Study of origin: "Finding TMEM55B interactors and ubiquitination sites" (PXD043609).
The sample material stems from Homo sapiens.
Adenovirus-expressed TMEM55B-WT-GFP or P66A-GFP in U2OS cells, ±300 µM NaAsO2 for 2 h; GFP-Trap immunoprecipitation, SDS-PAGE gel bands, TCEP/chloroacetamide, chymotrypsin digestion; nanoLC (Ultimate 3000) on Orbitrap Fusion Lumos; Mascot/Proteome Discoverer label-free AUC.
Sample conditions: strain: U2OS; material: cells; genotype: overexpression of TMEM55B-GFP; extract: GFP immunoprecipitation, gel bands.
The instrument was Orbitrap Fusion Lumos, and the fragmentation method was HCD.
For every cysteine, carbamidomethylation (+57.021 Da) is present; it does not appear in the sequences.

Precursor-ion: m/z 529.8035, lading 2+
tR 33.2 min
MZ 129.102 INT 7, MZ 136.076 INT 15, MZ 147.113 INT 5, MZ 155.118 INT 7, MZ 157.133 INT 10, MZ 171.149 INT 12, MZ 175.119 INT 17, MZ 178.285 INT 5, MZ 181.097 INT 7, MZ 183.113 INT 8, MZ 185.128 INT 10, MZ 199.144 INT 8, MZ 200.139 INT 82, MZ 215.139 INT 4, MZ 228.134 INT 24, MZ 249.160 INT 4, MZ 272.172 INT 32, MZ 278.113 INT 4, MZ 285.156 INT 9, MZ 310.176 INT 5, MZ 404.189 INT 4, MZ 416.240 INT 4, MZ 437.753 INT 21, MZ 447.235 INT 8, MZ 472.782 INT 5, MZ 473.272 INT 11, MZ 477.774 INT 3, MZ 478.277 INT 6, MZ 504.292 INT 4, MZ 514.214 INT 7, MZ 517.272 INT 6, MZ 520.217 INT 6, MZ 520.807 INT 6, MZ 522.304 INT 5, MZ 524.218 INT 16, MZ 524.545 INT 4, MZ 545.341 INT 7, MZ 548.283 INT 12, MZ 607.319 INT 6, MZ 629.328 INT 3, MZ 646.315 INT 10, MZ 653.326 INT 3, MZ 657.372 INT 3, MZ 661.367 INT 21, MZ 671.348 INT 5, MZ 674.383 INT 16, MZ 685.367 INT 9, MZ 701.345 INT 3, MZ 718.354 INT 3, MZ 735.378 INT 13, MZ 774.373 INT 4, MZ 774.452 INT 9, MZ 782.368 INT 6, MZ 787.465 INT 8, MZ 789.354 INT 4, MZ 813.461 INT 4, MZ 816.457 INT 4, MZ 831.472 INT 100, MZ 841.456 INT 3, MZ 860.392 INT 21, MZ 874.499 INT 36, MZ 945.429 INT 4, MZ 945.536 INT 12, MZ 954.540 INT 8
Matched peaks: 831.472 (y7+), 200.139 (a2+), 228.134 (b2+), 661.367 (y5+), 136.076 (immonium Y), 548.283 (y4+), 285.156 (b3+), 774.452 (y6+), 447.235 (y3+), 129.102 (y1-H2O+), 310.176 (y2+), 472.782 (y8++), 147.113 (y1+), 215.139 (IT internal), 416.240 (y7++), 813.461 (y7-H2O+)
First choice: NIGIITHYK
P(correct): 99%
Molecular formula: C49H79N13O13; Calculated mass: 1057.5920 Da; Mass error: +0.4 ppm; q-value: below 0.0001; Order taken from the database: none